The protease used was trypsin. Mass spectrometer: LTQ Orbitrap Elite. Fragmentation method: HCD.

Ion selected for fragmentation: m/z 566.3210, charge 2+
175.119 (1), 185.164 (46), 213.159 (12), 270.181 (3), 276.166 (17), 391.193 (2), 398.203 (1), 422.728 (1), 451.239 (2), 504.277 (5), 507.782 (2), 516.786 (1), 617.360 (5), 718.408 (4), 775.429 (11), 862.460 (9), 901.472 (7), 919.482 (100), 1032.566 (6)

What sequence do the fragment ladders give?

The precursor at m/z 566.3210 with charge 2+ has a neutral mass of 1130.627 Da.

With water plus a proton (19.018) as the starting point, the y ladder from the C-terminus reads:
y1 175.119: +156.101 = R
y2 276.166: +101.047 = T
y3 391.193: +115.027 = D
y4 504.277: +113.084 = L/I
y5 617.360: +113.083 = L/I
y6 718.408: +101.048 = T
y7 775.429: +57.021 = G
y8 862.460: +87.031 = S
y9 919.482: +57.022 = G
y10 1032.566: +113.084 = L/I
Gap between the last y ion and the whole peptide (MH+): 99.07 = V

From the N-terminus, the b series, with one proton (1.007) as its origin:
b2 213.159: +212.152 = a mass that would fit L/I + V
b3 270.181: +57.022 = G

The matched sequence, VIGSGTILDTR, has a theoretical mass of 1130.630 Da. The masses do not tell L from I, so that choice is not read from the ladders.

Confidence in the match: 99%
Fragment ions:
y1 175.12
y2 276.17
y3 391.19
y4 504.28
y5 617.36
y6 718.41
y7 775.43
y8 862.46
y9 919.48
y10 1032.57
y10^2 516.79
b2 213.16
b3 270.18
y8-18^2 422.73
y9-18 901.47
y9-18^2 451.24
y10-18^2 507.78
a2 185.16